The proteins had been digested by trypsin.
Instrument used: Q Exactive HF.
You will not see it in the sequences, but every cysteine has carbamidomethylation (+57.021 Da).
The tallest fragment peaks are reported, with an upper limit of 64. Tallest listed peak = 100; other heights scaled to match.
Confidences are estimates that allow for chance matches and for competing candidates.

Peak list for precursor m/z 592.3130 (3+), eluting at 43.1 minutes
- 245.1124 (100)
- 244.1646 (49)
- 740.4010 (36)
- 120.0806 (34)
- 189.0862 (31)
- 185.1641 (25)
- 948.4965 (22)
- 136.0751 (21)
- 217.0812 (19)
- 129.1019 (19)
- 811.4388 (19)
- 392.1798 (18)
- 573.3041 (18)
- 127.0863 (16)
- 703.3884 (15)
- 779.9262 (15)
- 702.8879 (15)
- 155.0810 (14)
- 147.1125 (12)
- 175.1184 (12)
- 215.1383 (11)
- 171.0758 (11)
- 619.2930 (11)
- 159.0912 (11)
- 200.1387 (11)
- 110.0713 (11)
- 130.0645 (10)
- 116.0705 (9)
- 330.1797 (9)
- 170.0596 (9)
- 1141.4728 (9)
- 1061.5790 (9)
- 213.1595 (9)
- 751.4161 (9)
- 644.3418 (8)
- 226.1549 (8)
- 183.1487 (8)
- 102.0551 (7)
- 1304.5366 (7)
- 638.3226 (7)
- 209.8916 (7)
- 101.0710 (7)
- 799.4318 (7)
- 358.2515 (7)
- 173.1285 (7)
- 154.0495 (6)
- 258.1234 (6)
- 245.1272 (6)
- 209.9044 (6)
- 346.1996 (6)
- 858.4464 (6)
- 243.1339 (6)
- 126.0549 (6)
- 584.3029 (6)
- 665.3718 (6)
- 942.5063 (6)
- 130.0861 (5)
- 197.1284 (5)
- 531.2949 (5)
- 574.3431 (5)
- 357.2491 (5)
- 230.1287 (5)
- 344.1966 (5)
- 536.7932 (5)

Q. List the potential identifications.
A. SEGPPFVIHAPTGPVNR
Match confidence: almost certain

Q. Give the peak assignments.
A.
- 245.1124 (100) ?
- 244.1646 (49) ?
- 740.4010 (36) y7
- 120.0806 (34) immonium F
- 189.0862 (31) a2
- 185.1641 (25) ?
- 948.4965 (22) y9
- 136.0751 (21) ?
- 217.0812 (19) b2
- 129.1019 (19) ?
- 811.4388 (19) y8
- 392.1798 (18) ?
- 573.3041 (18) ?
- 127.0863 (16) ?
- 703.3884 (15) y13²⁺ iso1
- 779.9262 (15) y15²⁺
- 702.8879 (15) y13²⁺
- 155.0810 (14) ?
- 147.1125 (12) ?
- 175.1184 (12) y1
- 215.1383 (11) ?
- 171.0758 (11) ?
- 619.2930 (11) ?
- 159.0912 (11) ?
- 200.1387 (11) ?
- 110.0713 (11) immonium H
- 130.0645 (10) ?
- 116.0705 (9) ?
- 330.1797 (9) ?
- 170.0596 (9) ?
- 1141.4728 (9) ?
- 1061.5790 (9) y10
- 213.1595 (9) ?
- 751.4161 (9) y14²⁺
- 644.3418 (8) ?
- 226.1549 (8) ?
- 183.1487 (8) ?
- 102.0551 (7) immonium E
- 1304.5366 (7) ?
- 638.3226 (7) ?
- 209.8916 (7) ?
- 101.0710 (7) ?
- 799.4318 (7) ?
- 358.2515 (7) ?
- 173.1285 (7) ?
- 154.0495 (6) ?
- 258.1234 (6) ?
- 245.1272 (6) ?
- 209.9044 (6) ?
- 346.1996 (6) ?
- 858.4464 (6) ?
- 243.1339 (6) ?
- 126.0549 (6) ?
- 584.3029 (6) ?
- 665.3718 (6) int PFVIHA
- 942.5063 (6) ?
- 130.0861 (5) ?
- 197.1284 (5) ?
- 531.2949 (5) y10²⁺
- 574.3431 (5) ?
- 357.2491 (5) ?
- 230.1287 (5) ?
- 344.1966 (5) int PFV
- 536.7932 (5) ?